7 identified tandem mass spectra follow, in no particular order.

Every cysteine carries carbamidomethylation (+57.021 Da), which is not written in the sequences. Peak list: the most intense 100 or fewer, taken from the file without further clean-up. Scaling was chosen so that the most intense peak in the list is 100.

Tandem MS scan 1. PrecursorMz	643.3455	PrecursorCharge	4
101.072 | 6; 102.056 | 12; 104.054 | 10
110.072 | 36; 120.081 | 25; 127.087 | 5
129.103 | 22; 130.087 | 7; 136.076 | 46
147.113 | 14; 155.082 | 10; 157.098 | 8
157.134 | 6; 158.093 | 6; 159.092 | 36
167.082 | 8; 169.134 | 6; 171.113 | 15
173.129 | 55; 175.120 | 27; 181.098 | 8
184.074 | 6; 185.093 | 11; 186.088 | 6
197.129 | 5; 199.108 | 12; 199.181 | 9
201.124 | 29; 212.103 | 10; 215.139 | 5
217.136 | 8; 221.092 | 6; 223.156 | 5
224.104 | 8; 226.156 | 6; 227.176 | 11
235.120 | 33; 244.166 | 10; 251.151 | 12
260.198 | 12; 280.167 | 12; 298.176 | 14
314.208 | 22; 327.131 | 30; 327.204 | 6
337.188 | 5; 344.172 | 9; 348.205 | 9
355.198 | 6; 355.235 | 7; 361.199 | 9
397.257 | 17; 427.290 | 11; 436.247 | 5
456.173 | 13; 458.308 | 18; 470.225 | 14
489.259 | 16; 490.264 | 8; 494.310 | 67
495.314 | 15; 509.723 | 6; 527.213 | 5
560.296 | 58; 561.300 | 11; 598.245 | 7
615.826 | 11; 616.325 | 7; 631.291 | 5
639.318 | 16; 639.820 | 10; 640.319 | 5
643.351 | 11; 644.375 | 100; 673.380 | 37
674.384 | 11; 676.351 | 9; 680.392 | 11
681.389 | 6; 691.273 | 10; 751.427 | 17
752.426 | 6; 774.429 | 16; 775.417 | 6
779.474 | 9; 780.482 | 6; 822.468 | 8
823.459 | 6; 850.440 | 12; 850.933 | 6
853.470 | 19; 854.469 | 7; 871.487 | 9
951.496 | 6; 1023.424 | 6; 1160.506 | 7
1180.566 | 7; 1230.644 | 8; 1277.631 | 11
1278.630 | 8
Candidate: SIILLHACAHNPTGVDPTLAQWR, fairly confident
Measured neutral mass: 2569.353 Da
Fragment ions:
175.120 y(1)
361.199 y(2)
489.259 y(3)
560.296 y(4)
673.380 y(5)
337.188 y(5)++
774.429 y(6)
871.487 y(7)
436.247 y(7)++
201.124 b(2)
314.208 b(3)
427.290 b(4)
1230.644 b(11)
615.826 b(11)++
850.440 b(16)++
158.093 y(1)-NH3
344.172 y(2)-NH3
853.470 y(7)-H2O
173.129 a(2)
355.198 internal PTGV
470.225 internal PTGVD
101.072 Q immonium
110.072 H immonium
159.092 W immonium
490.264 y(3) 13C
561.300 y(4) 13C
616.325 b(11)++ 13C
674.384 y(5) 13C
854.469 y(7)-H2O 13C

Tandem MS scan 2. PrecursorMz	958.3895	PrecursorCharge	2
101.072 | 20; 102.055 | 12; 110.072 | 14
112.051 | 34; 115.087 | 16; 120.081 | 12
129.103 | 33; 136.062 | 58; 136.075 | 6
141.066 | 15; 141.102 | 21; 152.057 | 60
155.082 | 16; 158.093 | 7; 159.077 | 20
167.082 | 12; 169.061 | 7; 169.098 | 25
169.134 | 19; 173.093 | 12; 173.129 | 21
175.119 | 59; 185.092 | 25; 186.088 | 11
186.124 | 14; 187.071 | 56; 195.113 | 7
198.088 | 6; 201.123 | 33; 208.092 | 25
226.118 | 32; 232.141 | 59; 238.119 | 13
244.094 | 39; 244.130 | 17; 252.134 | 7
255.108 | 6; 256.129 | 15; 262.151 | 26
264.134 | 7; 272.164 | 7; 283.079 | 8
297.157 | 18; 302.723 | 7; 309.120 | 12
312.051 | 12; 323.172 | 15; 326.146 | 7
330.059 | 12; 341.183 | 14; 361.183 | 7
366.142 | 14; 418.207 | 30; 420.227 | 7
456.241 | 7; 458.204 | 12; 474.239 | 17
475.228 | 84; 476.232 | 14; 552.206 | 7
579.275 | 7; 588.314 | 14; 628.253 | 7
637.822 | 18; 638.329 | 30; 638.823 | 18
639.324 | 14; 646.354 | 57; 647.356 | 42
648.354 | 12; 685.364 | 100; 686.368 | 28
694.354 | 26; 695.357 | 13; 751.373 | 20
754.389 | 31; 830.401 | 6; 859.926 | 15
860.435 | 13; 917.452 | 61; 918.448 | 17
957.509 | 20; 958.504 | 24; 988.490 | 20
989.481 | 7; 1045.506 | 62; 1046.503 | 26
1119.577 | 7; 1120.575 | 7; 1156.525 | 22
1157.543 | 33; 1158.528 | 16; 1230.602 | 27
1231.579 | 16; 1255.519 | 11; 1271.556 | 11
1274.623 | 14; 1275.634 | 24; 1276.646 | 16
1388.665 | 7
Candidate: GEGEGGTGQGAYS[+79.9663]PLGGEGR, fairly confident
Measured neutral mass: 1914.764 Da
Fragment ions:
175.119 y(1)
232.141 y(2)
361.183 y(3)
418.207 y(4)
475.228 y(5)
588.314 y(6)
685.364 y(7)
1271.556 y(12)
187.071 b(2)
244.094 b(3)
158.093 y(1)-NH3
458.204 y(5)-NH3
754.389 y(8)-H3PO4
917.452 y(9)-H3PO4
988.490 y(10)-H3PO4
1045.506 y(11)-H3PO4
1230.602 y(13)-H3PO4
1388.665 y(15)-H3PO4
169.061 b(2)-H2O
159.077 a(2)
101.072 Q immonium
102.055 E immonium
136.075 Y immonium
476.232 y(5) 13C
686.368 y(7) 13C
918.448 y(9)-H3PO4 13C
1046.503 y(11)-H3PO4 13C

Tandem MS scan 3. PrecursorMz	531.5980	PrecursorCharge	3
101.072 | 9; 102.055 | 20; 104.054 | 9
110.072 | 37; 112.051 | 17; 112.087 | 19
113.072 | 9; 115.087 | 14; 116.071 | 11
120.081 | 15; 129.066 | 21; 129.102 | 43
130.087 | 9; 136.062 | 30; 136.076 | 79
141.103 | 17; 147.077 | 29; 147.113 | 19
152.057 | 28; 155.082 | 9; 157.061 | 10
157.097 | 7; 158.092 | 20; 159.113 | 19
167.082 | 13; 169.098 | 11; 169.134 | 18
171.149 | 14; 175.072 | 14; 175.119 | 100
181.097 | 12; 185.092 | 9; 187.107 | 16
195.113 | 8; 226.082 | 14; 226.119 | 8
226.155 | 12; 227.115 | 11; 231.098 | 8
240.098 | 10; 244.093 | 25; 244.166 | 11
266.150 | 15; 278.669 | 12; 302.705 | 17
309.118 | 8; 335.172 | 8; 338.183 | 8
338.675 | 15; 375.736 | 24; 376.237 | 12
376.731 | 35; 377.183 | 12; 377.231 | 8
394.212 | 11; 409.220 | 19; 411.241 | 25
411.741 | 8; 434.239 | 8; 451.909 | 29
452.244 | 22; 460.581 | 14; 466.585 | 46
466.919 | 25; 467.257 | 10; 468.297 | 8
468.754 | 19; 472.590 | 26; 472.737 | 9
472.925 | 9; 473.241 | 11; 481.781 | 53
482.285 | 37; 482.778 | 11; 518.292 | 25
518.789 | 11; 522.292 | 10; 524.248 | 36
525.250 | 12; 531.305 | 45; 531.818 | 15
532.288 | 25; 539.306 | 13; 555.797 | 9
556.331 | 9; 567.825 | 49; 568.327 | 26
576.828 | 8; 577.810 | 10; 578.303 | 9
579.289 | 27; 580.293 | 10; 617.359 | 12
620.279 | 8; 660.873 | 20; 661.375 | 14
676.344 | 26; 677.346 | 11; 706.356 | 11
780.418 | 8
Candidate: SSSVVVDS[+79.9663]PVPQRR, confident
Measured neutral mass: 1591.772 Da
Fragment ions:
175.119 y(1)
556.331 y(4)
278.669 y(4)++
376.731 y(6)++
175.072 b(2)
158.092 y(1)-NH3
539.306 y(4)-NH3
411.241 y(7)-H3PO4++
468.754 y(8)-H3PO4++
518.292 y(9)-H3PO4++
567.825 y(10)-H3PO4++
617.359 y(11)-H3PO4++
660.873 y(12)-H3PO4++
157.061 b(2)-H2O
244.093 b(3)-H2O
147.077 a(2)
101.072 Q immonium
112.087 R-NH3 immonium
377.231 y(6)++ 13C
411.741 y(7)-H3PO4++ 13C
518.789 y(9)-H3PO4++ 13C
568.327 y(10)-H3PO4++ 13C
661.375 y(12)-H3PO4++ 13C

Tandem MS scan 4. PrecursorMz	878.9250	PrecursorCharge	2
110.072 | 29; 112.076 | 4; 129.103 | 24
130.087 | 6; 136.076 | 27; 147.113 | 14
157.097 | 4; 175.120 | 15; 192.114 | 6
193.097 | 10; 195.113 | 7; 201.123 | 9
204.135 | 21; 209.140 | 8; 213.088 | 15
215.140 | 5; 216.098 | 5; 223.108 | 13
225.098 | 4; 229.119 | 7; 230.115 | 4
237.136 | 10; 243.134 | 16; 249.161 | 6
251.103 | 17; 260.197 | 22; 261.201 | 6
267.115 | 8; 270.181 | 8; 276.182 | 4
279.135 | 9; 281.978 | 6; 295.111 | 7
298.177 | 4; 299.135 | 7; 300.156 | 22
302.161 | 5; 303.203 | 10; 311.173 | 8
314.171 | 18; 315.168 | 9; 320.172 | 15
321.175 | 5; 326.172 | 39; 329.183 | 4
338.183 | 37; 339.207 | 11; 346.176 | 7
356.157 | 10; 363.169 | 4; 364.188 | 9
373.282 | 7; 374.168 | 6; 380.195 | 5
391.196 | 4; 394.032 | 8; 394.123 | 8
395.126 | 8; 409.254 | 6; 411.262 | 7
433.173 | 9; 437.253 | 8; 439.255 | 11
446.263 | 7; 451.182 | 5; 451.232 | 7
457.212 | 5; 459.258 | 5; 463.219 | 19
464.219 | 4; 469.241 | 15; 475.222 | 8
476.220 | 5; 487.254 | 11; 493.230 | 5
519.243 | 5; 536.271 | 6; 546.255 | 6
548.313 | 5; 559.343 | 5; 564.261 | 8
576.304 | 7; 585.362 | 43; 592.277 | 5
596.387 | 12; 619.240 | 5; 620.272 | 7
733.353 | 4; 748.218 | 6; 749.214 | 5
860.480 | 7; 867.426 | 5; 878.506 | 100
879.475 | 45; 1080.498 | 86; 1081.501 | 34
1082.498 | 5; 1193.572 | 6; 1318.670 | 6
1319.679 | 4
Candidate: SYIEAIPGTYAAESER, fairly confident
Measured neutral mass: 1755.835 Da
Fragment ions:
175.120 y(1)
391.196 y(3)
1080.498 y(10)
1193.572 y(11)
251.103 b(2)
364.188 b(3)
493.230 b(4)
564.261 b(5)
374.168 y(3)-NH3
346.176 b(3)-H2O
475.222 b(4)-H2O
546.255 b(5)-H2O
223.108 a(2)
536.271 a(5)
314.171 internal IEA
136.076 Y immonium
1081.501 y(10) 13C
1082.498 y(10) 13C2

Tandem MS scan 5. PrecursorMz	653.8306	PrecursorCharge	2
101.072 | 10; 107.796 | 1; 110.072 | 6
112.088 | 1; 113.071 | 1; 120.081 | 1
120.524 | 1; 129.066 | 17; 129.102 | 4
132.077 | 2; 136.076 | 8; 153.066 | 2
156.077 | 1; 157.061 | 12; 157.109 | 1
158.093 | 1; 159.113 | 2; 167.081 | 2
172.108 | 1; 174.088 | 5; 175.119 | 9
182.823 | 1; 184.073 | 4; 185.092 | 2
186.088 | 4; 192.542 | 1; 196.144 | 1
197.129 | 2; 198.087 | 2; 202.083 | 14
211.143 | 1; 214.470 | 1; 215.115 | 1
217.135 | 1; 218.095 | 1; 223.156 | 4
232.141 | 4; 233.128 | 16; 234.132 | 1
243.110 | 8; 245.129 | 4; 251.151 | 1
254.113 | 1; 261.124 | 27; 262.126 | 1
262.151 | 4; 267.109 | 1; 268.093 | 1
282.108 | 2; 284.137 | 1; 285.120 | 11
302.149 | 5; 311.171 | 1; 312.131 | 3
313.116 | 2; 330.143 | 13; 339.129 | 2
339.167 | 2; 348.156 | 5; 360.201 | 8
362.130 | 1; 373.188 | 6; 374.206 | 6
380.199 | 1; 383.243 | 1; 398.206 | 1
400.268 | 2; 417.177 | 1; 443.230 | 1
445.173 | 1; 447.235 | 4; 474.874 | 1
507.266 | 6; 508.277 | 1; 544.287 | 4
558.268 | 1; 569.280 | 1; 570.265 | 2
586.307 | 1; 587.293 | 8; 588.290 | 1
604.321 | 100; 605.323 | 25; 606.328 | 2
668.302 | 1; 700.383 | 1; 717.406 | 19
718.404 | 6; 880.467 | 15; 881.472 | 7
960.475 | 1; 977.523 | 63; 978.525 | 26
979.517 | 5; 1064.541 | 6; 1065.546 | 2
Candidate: GANSPYLPFGAGR, confident
Measured neutral mass: 1305.647 Da
Fragment ions:
175.119 y(1)
232.141 y(2)
360.201 y(4)
507.266 y(5)
604.321 y(6)
717.406 y(7)
880.467 y(8)
977.523 y(9)
1064.541 y(10)
129.066 b(2)
243.110 b(3)
330.143 b(4)
157.109 y(1)-H2O
158.093 y(1)-NH3
587.293 y(6)-NH3
700.383 y(7)-NH3
312.131 b(4)-H2O
313.116 b(4)-NH3
101.072 a(2)
215.115 a(3)
302.149 a(4)
167.081 internal SP-H2O
174.088 internal NS-CO
184.073 internal NS-H2O
185.092 internal SP
186.088 internal AN
202.083 internal NS
211.143 internal LP
217.135 internal PF-CO
233.128 internal PY-CO
245.129 internal PF
261.124 internal PY
348.156 internal SPY
373.188 internal PFGA
374.206 internal PYL
112.088 R-NH3 immonium
120.081 F immonium
136.076 Y immonium
234.132 internal PY-CO 13C
262.126 internal PY 13C
605.323 y(6) 13C
606.328 y(6) 13C2
718.404 y(7) 13C
881.472 y(8) 13C
978.525 y(9) 13C
1065.546 y(10) 13C

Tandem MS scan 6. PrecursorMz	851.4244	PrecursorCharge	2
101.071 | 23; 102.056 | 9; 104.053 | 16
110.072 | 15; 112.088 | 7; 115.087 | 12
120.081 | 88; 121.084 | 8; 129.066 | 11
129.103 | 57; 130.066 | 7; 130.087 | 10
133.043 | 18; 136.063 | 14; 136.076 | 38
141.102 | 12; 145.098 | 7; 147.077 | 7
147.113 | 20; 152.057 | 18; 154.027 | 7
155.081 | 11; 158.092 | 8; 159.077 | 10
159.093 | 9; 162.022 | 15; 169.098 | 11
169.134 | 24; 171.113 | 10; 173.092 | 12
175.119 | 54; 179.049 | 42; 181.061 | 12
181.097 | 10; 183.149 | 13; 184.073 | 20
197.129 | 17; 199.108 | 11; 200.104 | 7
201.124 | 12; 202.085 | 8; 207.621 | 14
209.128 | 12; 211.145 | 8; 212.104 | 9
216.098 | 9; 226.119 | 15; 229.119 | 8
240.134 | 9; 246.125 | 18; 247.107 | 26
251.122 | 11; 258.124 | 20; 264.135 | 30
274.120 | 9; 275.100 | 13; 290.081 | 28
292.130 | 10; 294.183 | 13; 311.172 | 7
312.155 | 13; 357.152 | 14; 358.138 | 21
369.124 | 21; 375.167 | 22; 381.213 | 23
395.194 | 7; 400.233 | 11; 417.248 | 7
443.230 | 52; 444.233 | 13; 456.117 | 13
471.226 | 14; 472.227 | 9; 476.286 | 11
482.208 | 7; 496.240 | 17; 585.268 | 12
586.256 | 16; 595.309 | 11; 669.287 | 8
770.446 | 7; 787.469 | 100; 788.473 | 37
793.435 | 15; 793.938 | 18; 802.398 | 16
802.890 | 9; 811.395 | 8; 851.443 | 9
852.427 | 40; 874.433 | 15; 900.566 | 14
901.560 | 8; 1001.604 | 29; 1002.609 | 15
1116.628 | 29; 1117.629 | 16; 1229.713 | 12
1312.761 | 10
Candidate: QYT[+79.9663]LDTLPTLSTIR, confident
Measured neutral mass: 1700.834 Da
Fragment ions:
175.119 y(1)
476.286 y(4)
787.469 y(7)
1001.604 y(9)
1116.628 y(10)
1229.713 y(11)
292.130 b(2)
158.092 y(1)-NH3
770.446 y(7)-NH3
1312.761 y(12)-H3PO4
274.120 b(2)-H2O
275.100 b(2)-NH3
375.167 b(3)-H3PO4
456.117 b(3)-NH3
101.071 a(1)
264.135 a(2)
112.088 R-NH3 immonium
136.076 Y immonium
788.473 y(7) 13C
1002.609 y(9) 13C
1117.629 y(10) 13C

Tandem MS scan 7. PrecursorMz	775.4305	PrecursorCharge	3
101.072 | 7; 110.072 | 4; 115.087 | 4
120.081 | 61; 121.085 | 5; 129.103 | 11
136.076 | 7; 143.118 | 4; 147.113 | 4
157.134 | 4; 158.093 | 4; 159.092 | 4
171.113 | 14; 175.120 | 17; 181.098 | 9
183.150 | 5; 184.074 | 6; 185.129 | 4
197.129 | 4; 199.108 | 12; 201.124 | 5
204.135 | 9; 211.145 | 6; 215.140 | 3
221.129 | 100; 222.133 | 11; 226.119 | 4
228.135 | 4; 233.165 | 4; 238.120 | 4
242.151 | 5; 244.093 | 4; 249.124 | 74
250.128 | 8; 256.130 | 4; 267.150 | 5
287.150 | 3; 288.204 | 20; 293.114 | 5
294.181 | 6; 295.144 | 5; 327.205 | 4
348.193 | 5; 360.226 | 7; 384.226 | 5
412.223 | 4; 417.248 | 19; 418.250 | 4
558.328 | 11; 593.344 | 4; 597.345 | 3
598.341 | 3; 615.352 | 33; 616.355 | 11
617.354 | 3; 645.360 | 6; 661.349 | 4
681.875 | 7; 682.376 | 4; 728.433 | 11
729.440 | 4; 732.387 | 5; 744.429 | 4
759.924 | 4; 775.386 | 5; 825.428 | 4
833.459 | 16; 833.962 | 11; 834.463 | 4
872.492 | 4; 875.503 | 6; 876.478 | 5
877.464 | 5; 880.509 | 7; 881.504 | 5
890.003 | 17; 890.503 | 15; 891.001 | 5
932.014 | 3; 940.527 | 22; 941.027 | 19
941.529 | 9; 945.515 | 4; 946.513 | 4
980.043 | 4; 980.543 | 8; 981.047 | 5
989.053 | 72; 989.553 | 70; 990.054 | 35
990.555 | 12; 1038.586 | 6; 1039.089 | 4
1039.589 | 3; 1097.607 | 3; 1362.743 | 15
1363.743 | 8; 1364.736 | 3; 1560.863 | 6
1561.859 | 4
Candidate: TFVPTLFRPPAPQQVLDELR, confident
Measured neutral mass: 2323.270 Da
Fragment ions:
175.120 y(1)
288.204 y(2)
417.248 y(3)
645.360 y(5)
744.429 y(6)
872.492 y(7)
1097.607 y(9)
1362.743 y(12)
681.875 y(12)++
759.924 y(13)++
833.459 y(14)++
890.003 y(15)++
940.527 y(16)++
989.053 y(17)++
1038.586 y(18)++
249.124 b(2)
348.193 b(3)
158.093 y(1)-NH3
932.014 y(16)-NH3++
980.043 y(17)-H2O++
980.543 y(17)-NH3++
945.515 b(8)-NH3
221.129 a(2)
171.113 internal PT-CO
181.098 internal PT-H2O
197.129 internal VP
199.108 internal PT
215.140 internal TL
226.119 internal PQ
228.135 internal QV
101.072 Q immonium
120.081 F immonium
121.085 F immonium 13C
222.133 a(2) 13C
250.128 b(2) 13C
418.250 y(3) 13C
682.376 y(12)++ 13C
833.962 y(14)++ 13C
834.463 y(14)++ 13C2
890.503 y(15)++ 13C
891.001 y(15)++ 13C2
941.027 y(16)++ 13C
941.529 y(16)++ 13C2
946.513 b(8)-NH3 13C
981.047 y(17)-NH3++ 13C
989.553 y(17)++ 13C
990.054 y(17)++ 13C2
990.555 y(17)++ 13C3
1039.089 y(18)++ 13C
1039.589 y(18)++ 13C2
1363.743 y(12) 13C
1364.736 y(12) 13C2

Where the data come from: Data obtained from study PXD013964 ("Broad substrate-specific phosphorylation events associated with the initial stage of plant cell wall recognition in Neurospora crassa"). The sample was prepared from Neurospora crassa. Digestion protease: trypsin. Data acquired on Q Exactive.